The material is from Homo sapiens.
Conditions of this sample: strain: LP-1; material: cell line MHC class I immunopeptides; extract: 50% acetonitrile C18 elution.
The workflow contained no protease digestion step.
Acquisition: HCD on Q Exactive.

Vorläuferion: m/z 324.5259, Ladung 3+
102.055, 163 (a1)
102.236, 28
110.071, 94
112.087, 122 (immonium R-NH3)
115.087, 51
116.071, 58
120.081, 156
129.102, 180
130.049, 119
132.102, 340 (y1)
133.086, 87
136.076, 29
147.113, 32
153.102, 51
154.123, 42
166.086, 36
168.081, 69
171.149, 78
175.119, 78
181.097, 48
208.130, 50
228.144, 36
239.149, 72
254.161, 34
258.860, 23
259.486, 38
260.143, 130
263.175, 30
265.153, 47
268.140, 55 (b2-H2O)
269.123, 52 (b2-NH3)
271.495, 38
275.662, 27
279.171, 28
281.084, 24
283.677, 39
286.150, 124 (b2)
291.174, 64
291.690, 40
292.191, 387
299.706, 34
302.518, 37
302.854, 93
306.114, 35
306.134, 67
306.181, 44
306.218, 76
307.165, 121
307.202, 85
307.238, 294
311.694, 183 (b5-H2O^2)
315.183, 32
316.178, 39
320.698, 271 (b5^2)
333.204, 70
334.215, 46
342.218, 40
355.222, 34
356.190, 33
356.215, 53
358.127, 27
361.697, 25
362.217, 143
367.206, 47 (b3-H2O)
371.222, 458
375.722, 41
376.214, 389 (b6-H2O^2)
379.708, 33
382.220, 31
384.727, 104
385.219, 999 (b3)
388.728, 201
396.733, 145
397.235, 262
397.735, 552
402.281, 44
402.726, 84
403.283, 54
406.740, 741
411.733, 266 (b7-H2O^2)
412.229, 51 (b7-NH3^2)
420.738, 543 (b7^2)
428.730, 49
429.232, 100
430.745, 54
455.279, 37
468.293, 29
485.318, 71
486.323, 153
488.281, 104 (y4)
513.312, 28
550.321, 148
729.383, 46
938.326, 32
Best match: ERVVREAL 0.98
Formula: C41H74N14O13
Precursor mass error: -0.1 ppm
Matched intensity: 34%
Bonds covered: 5 of 7
Source protein: Zinc finger MYND domain-containing protein 11 (ZMYND11, Q15326)
Protein's organism: Homo sapiens
Measured neutral mass: 970.556 Da